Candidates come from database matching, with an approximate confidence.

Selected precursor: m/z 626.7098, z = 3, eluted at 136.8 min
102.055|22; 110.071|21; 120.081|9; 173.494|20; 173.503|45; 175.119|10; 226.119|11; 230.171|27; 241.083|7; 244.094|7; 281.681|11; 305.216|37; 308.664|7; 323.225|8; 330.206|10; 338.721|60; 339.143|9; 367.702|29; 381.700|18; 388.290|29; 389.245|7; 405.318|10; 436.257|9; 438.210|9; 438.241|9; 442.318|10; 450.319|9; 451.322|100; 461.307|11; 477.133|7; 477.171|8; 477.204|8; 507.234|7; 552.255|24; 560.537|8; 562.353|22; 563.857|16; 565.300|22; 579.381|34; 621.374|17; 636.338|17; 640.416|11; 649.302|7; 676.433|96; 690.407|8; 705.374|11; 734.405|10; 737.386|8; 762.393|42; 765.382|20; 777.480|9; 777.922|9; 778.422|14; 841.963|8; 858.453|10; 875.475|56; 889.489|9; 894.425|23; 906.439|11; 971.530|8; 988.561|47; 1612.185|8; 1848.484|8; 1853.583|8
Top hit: NVSHNPLLLLTPQK(tmtpro) [very strong, 99%]
Error: +0.9 ppm
Explained intensity: 55%
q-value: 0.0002
Protein match: Cytosolic phospholipase A2 (Pla2g4a, P47713)
Residues: 258-271
Species: Mus musculus
Observed mass: 1877.108 Da
Residues the ladder does not order: N1-H4
Explained peaks: 110.071 (immonium H) | 226.119 (int PQ) | 281.681 (y2-NH3(2+)) | 305.216 (intact tag) | 330.206 (y3-NH3(2+)) | 338.721 (y3(2+)) | 339.143 (int SHN) | 381.700 (b7(2+)) | 389.245 (y4(2+)) | 438.210 (b4) | 438.241 (b8(2+)) | 451.322 (y1) | 552.255 (b5) | 562.353 (y2-NH3) | 579.381 (y2) | 649.302 (b6) | 676.433 (y3) | 762.393 (b7) | 777.480 (y4) | 858.453 (b8-NH3) | 875.475 (b8) | 971.530 (b9-NH3) | 988.561 (b9)

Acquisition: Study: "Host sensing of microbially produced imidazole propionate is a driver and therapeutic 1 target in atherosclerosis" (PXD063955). This sample is of Mus musculus origin. Digestion protease: trypsin. Acquired on Orbitrap Fusion with HCD.